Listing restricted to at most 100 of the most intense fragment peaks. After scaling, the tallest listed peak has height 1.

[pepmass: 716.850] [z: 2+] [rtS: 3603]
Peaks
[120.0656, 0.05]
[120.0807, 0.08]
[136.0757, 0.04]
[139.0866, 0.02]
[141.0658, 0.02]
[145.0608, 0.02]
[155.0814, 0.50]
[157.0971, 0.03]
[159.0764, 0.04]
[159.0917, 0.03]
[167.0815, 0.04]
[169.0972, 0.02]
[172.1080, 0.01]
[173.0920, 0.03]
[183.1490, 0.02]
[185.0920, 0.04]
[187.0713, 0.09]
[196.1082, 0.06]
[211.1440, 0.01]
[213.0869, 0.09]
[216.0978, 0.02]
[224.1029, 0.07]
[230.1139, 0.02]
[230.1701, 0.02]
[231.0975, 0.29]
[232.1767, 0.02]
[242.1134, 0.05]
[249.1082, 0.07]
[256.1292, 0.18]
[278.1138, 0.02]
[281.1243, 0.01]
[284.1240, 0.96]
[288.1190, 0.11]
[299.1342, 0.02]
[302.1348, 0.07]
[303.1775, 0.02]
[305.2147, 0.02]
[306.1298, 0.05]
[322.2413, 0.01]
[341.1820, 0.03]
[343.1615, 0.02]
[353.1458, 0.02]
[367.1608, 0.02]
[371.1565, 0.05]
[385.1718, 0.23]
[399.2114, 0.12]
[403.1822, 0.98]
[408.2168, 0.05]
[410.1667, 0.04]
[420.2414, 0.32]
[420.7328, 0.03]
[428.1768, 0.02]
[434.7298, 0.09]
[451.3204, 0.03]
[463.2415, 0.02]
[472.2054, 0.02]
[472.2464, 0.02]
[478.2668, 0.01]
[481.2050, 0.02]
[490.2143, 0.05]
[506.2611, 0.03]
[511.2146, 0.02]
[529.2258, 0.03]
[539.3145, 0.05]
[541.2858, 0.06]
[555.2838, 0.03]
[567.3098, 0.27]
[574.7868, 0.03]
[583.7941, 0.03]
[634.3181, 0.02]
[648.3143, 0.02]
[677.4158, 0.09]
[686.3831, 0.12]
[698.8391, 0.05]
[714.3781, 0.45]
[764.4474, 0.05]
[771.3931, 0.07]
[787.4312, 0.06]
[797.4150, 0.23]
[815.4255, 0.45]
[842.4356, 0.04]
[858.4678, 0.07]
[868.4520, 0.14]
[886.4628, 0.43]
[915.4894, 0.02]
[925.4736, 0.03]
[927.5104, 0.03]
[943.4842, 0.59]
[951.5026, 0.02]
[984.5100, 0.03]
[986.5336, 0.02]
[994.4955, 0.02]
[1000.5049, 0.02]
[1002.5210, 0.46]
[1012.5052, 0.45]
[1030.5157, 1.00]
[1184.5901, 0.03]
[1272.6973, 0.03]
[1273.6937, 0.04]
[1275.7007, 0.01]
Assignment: (+304.21)-DFFTAGSPGET
Conf.: very strong, 99%
Alternatives: none
Mods: a TMTpro tag on the N-terminus
Intensity explained: 82%
Bond coverage: 10 of 10
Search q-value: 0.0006
Neutral mass: 1431.685 Da
Termini: one end was not made by the enzyme
Residues whose order the peaks leave open: none
Peak assignments:
- y1, 120.0656
- y2, 249.1082
- y3, 306.1298
- y4, 403.1822
- y5, 490.2143
- b1, 420.2414
- b2, 567.3098
- b3, 714.3781
- b4, 815.4255
- b5, 886.4628
- b6, 943.4842
- b7, 1030.5157
- b9, 1184.5901
- y2-18, 231.0975
- y3-18, 288.1190
- y4-18, 385.1718
- y5-18, 472.2054
- y6-18, 529.2258
- b4-18, 797.4150
- b5-18, 868.4520
- b6-18, 925.4736
- b7-18, 1012.5052
- a2, 539.3145
- a3, 686.3831
- a4, 787.4312
- a5, 858.4678
- a6, 915.4894
- a7, 1002.5210
- int(GS), 145.0608
- int(PG), 155.0814
- int(SP-28), 157.0971
- int(GE-28), 159.0764
- int(SP-18), 167.0815
- int(TA), 173.0920
- int(SP), 185.0920
- int(GE), 187.0713
- int(AGS), 216.0978
- int(GSP-18), 224.1029
- int(TAG), 230.1139
- int(GSP), 242.1134
- int(PGE), 284.1240
- int(GSPG), 299.1342
- int(SPGE), 371.1565
- immonium F, 120.0807
- cleaved tag, 305.2147

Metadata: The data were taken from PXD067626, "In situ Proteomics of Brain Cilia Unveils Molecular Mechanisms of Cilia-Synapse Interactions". The biological source of the sample is Mus musculus. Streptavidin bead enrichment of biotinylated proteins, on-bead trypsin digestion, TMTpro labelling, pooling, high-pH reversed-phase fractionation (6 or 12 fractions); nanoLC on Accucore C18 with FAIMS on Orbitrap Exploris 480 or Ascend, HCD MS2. Recorded for this sample: extract: streptavidin-enriched biotinylated proteins; fraction: fraction 4. The proteins were cleaved with trypsin. MS/MS fragmentation: HCD.